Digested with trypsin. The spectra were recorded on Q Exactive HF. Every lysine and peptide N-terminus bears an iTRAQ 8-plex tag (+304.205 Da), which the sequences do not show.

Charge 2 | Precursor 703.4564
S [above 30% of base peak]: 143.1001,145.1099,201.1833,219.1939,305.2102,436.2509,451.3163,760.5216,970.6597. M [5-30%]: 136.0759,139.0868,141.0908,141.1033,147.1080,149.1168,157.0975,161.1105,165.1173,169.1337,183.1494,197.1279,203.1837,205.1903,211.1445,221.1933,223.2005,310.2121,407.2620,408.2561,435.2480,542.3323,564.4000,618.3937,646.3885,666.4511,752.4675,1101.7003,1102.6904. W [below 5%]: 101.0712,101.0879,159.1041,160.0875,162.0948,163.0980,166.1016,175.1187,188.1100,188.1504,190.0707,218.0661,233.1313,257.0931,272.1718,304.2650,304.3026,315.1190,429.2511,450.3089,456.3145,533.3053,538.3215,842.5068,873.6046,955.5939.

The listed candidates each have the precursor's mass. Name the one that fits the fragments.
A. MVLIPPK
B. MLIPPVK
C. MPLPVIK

C = MPLPVIK. Matched b and y ions stand at 4 for A, 4 for B and 10 for C.

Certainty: 99%
Labelled peaks: 451.3163 -> y1, 564.4000 -> y2, 760.5216 -> y4, 873.6046 -> y5, 970.6597 -> y6, 436.2509 -> b1, 533.3053 -> b2, 646.3885 -> b3, 842.5068 -> b5, 955.5939 -> b6, 408.2561 -> a1, 618.3937 -> a3, 310.2121 -> int(LPV), 407.2620 -> int(PLPV), 305.2102 -> cleaved tag